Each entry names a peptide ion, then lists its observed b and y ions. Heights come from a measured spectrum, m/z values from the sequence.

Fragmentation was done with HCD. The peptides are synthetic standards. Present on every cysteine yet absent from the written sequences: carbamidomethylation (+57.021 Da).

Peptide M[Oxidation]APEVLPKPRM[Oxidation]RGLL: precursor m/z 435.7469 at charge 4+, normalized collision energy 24
219.080 7 b2
361.887 7 y9+++
381.226 22 y6++
429.753 2 y7++
432.604 4 y11+++
445.175 2 b4
507.969 100 y13+++
531.648 9 y14+++
542.326 65 y9++
544.244 9 b5
598.868 7 y10++
648.403 9 y11++
712.924 7 y12++

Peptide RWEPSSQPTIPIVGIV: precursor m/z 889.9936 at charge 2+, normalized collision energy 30
231.170 15 y2
387.260 11 y4
591.799 18 b10++
597.397 20 y6
640.325 27 b11++
696.867 24 b12++
746.401 17 b13++
774.912 30 b14++
831.454 10 b15++
1182.590 100 b10
1392.727 31 b12
1491.795 15 b13
1548.817 29 b14

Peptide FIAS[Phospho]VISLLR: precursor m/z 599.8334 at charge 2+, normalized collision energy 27
175.119 14 y1
261.160 98 b2
288.203 13 y2
301.205 1 y5++
332.197 21 b3
401.287 12 y3
469.757 6 y8++
488.319 74 y4
526.299 12 y9++
598.264 5 b5
601.403 100 y5
700.472 23 y6
711.348 2 b6
867.470 41 y7
938.507 100 y8
1051.591 5 y9